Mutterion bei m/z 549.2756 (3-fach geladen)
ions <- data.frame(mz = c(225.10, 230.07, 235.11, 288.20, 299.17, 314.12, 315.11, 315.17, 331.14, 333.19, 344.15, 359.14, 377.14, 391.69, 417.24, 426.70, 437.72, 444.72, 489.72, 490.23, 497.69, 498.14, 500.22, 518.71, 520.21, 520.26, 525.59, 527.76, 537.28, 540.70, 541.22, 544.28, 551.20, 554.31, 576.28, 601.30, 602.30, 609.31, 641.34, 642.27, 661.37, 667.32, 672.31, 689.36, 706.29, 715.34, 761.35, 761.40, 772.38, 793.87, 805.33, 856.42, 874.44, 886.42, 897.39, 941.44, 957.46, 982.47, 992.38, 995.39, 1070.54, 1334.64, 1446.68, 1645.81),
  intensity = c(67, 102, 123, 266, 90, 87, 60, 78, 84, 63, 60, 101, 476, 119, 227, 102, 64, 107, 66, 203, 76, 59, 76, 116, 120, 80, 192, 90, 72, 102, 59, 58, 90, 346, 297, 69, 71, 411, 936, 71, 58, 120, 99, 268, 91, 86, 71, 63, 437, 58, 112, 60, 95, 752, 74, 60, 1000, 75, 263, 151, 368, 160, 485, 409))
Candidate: AKNDFLANMSHEIR (0.99)
PTMs: none; Elemental formula: C70H112N22O22S; Theoretical neutral mass: 1644.8042 Da; From protein: Sensory/regulatory protein RpfC (CCNA_02752, A0A0H3CD08); Residues: 320-333; Taxon: Caulobacter vibrioides; Neutral mass: 1644.805 Da
Peak labels:
| m/z | ion |
|---|---|
| 957.46 | y8 |
| 641.34 | y5 |
| 886.42 | y7 |
| 1446.68 | y12 |
| 377.14 | int NDF |
| 772.38 | y6 |
| 609.31 | y10++ |
| 1645.81 | precursor |
| 1070.54 | y9 |
| 554.31 | y4 |
| 576.28 | b5 |
| 689.36 | b6 |
| 288.20 | y2 |
| 417.24 | y3 |
| 525.59 | y13+++ |
| 874.44 | b8 |
| 299.17 | int LAN |
| 715.34 | y12-NH3++ |
| 537.28 | y4-NH3 |
| 437.72 | b8++ |
| 856.42 | b8-H2O |
| 661.37 | a6 |

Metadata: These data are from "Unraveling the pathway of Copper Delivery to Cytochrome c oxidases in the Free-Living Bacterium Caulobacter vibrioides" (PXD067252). Material from Caulobacter vibrioides NA1000 was analysed. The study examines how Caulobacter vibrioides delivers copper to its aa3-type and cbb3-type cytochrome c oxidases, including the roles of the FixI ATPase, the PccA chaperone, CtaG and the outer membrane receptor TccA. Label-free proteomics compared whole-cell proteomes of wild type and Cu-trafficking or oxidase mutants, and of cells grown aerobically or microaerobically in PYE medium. Recorded for this sample: strain: NA1000; material: whole cells. The digestion used trypsin. Acquisition was done on timsTOF Pro.